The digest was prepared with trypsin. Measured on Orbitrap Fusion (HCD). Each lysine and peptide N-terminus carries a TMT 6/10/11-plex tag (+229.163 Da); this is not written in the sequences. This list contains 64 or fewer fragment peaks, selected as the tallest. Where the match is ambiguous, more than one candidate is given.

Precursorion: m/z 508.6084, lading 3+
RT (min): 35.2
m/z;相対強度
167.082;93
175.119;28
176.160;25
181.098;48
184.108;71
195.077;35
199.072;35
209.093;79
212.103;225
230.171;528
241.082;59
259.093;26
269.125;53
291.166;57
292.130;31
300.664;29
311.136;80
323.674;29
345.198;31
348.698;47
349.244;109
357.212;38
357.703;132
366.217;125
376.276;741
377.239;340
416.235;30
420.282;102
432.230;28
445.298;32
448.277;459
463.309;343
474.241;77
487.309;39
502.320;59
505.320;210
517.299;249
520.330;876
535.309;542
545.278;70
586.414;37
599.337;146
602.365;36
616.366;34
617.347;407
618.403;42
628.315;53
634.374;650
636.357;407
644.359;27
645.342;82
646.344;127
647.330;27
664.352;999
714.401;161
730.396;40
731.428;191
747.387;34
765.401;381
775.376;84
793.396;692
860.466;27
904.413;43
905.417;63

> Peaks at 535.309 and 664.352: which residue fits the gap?
The residue matching the gap of 129.043 is glutamate (E), residue mass 129.043.

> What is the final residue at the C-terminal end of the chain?
The residue is lysine (K).

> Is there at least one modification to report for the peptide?
No.

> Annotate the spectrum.
b4 664.35 | y3 520.33 | y1 376.28 | b5 793.40 | y4 634.37 | b3 535.31 | cleaved tag 230.17 | b2 448.28 | a4 636.36 | y4-NH3 617.35 | a5 765.40 | y2 463.31 | b1 377.24 | b3-H2O 517.30 | int(PN) 212.10 | y5 731.43 | y5-NH3 714.40 | y5-NH3(2+) 357.70 | b4-H2O 646.34 | y5(2+) 366.22 | a1 349.24 | a2 420.28 | int(PN-CO) 184.11 | y3-H2O 502.32 | int(EE-H2O) 241.08 | int(PNG) 269.13 | y5-H2O(2+) 357.21 | y4-H2O 616.37 | y2-H2O 445.30 | y6 860.47 | int(EE) 259.09

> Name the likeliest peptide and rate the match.
FASEEPNGSK, probability 99%

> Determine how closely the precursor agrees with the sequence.
The m/z should be 508.6084 in theory, so the error is 0.0 ppm.

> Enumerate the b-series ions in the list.
b1, b2, b3, b4 and b5.

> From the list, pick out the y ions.
y1, y2, y3, y4, y5 and y6.